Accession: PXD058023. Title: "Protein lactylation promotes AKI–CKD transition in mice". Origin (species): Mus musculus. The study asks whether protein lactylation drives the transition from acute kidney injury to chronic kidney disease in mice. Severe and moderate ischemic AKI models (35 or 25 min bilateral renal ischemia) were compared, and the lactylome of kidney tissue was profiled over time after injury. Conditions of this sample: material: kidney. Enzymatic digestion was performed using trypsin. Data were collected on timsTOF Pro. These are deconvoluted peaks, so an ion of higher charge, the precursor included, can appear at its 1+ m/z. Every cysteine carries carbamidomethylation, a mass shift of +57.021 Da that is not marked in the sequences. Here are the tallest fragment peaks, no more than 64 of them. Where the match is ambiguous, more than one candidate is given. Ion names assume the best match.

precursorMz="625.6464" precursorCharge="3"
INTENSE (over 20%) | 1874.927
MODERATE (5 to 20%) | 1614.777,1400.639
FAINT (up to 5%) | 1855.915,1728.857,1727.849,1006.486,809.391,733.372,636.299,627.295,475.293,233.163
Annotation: 233.163 a2, 475.293 b3, 627.295 y12-H2O^2, 636.299 y12^2, 1006.486 y9, 1400.639 y13, 1614.777 y14, 1727.849 y15, 1874.927 parent
Call: FLK[+86.0368]EAGHGSDKEDISR
Confidence: 40%
Observed mass: 1873.917 Da